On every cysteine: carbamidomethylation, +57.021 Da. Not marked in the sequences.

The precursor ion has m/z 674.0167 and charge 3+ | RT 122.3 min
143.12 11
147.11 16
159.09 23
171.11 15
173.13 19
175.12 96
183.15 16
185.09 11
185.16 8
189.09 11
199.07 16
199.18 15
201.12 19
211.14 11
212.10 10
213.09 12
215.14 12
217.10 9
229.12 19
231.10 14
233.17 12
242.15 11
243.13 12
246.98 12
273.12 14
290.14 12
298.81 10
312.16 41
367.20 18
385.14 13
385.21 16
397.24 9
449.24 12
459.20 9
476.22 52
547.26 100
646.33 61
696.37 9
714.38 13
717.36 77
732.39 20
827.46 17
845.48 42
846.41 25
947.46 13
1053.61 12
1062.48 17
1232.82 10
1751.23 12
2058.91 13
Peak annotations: {"y1": 175.12, "y2": 290.14, "y3": 476.22, "y4": 547.26, "y5": 646.33, "y6": 717.36, "y7": 846.41, "y8": 947.46, "y9": 1062.48, "b2": 211.14, "b4": 397.24, "b7": 732.39, "b8": 845.48, "y2-NH3": 273.12, "y3-NH3": 459.20, "b7-H2O": 714.38, "b8-H2O": 827.46, "a2": 183.15, "int(AV-CO)": 143.12, "int(AV)": 171.11, "int(VT-CO)": 173.13, "int(PS)": 185.09, "int(TS)": 189.09, "int(VT)": 201.12, "int(TE-H2O)": 213.09, "int(LD)": 229.12, "int(TE)": 231.10, "int(AVA)": 242.15, "int(PSVT)": 385.21, "int(TSFI)": 449.24, "immonium W": 159.09}
Peptide call: LPSVTSFILDTEAVAWDR
Probability correct: 99%
Mods: none | Molecular formula: C92H142N22O29 | Theoretical neutral mass: 2019.0313 Da | Precursor mass error: -1.5 ppm | Backbone bonds with an ion: 13 of 17 | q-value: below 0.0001 | Measured neutral mass: 2019.028 Da | Residues the ladder does not order: L1-P2, S3-V4, T5-F7

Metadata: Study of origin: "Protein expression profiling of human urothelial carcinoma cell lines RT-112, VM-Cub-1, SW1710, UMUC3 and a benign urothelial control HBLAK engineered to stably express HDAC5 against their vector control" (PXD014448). The sample originates from Homo sapiens. Sample details: strain: UM-UC-3; material: cultured cells; genotype: empty vector control; health: urothelial carcinoma; medium: DMEM GlutaMAX with 10% fetal calf serum. The enzyme used for digestion was trypsin. Data were collected with HCD fragmentation on Q Exactive.